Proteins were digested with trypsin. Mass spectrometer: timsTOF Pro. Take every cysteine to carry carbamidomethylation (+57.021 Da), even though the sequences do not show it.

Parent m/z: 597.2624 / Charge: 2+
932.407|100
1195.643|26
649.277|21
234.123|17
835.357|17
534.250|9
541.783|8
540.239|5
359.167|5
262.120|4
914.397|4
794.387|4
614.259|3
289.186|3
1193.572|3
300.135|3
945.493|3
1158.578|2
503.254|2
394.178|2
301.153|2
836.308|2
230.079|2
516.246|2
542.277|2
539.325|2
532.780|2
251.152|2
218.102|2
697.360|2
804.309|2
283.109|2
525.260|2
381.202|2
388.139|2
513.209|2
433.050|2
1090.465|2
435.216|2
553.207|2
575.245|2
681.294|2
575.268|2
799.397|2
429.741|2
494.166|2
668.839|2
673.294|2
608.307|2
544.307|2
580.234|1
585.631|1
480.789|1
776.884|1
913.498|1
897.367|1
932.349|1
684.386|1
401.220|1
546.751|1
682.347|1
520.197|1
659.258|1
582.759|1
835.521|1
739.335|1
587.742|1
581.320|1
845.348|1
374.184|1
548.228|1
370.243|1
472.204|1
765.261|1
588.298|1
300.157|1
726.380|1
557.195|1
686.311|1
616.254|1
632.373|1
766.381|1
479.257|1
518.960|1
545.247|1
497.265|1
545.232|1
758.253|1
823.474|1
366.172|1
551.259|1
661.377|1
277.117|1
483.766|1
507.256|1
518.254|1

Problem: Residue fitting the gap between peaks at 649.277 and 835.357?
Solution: That is a gap of 186.080, so it matches tryptophan (W) (residue mass 186.079).

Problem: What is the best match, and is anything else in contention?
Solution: NFPWDNTGDK, almost certain

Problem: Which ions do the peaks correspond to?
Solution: a2 at 234.123 | b2 at 262.120 | y3-H2O at 301.153 | b3 at 359.167 | internal PWDN at 513.209 | y5-H2O at 516.246 | y5 at 534.250 | y9²⁺ at 540.239 | b4 at 545.247 | internal PWDNT at 614.259 | y6 at 649.277 | y7 at 835.357 | b8-H2O at 914.397 | b8 at 932.407

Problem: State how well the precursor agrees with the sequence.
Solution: -3.9 ppm, based on a calculated m/z of 597.2647.